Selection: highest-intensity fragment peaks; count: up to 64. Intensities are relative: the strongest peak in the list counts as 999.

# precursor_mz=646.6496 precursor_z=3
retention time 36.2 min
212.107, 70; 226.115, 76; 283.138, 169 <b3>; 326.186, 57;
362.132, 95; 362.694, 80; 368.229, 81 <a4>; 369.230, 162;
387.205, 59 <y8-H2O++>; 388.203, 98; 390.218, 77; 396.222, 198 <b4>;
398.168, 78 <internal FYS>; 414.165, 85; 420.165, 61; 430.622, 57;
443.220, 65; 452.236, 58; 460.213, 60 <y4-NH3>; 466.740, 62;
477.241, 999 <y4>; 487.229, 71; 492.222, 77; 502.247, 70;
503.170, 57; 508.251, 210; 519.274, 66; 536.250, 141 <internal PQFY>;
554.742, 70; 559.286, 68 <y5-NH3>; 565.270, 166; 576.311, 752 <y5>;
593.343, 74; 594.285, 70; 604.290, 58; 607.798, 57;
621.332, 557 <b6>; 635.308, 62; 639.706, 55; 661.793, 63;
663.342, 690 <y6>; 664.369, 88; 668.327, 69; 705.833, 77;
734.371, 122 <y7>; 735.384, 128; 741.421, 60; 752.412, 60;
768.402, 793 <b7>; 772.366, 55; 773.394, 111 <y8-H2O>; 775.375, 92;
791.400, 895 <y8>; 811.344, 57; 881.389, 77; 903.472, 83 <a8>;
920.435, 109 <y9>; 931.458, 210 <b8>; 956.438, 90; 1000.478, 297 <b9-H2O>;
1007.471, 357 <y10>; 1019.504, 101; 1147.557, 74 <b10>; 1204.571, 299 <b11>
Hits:
  APNLPQFYSEGASVSNTR (confidence 0.99)
Mods: none
Molecular formula: C84H128N24O29
Calculated mass: 1936.9279 Da
Matched intensity: 69%
Backbone bonds with an ion: 11 of 17
Protein's organism: Caulobacter vibrioides
Precursor neutral mass: 1936.927 Da
Residues whose order the peaks leave open: A1-N3, P5-Q6, S15-R18

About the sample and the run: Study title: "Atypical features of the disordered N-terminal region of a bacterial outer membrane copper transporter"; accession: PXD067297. The material is from Caulobacter vibrioides NA1000. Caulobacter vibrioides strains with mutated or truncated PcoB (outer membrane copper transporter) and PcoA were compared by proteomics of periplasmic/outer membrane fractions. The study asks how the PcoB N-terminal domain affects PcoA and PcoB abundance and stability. Recorded for this sample: strain: NA1000; medium: PYE. Digestion was done with trypsin. The data come from timsTOF Pro.